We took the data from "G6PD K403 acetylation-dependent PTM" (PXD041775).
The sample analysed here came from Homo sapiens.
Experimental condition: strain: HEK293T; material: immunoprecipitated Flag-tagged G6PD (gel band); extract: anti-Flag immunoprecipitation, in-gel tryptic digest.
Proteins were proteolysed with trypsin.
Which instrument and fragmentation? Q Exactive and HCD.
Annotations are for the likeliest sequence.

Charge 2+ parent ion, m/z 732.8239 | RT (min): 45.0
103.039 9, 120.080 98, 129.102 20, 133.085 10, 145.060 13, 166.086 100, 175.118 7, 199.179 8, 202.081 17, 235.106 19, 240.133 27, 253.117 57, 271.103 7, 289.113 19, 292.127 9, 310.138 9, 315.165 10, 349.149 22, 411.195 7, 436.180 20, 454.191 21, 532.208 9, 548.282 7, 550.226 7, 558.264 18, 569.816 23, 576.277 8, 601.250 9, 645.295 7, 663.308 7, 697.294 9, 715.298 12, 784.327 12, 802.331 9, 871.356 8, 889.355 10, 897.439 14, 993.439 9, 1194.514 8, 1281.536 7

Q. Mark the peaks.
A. 166.086 y1+; 253.117 y2+; 310.138 y3+; 454.191 y5+; 601.250 y6+; 715.298 y8+; 802.331 y9+; 889.355 y10+; 145.060 b2+; 315.165 b4+; 576.277 b7+; 663.308 b8+; 235.106 y2-H2O+; 292.127 y3-H2O+; 349.149 y4-H2O+; 436.180 y5-H2O+; 697.294 y8-H2O+; 784.327 y9-H2O+; 871.356 y10-H2O+; 240.133 b3-H2O+; 411.195 b6-H2O+; 558.264 b7-H2O+; 645.295 b8-H2O+; 993.439 b12-H2O+; 1194.514 b15-H2O+; 1281.536 b16-H2O+; 548.282 a7+; 202.081 int(SGG); 289.113 int(SSGG); 120.080 F immonium

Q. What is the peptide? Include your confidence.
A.
1. GSLGGGFSSGGFSGGSF (secure, 99%)

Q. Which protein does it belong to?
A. Keratin, type I cytoskeletal 10 (KRT10, P13645), residues 41 to 57.

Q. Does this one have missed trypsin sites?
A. No site was missed.

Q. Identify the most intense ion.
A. m/z 166.086 is identified as y1+, representing the last residue (F), charge 1+.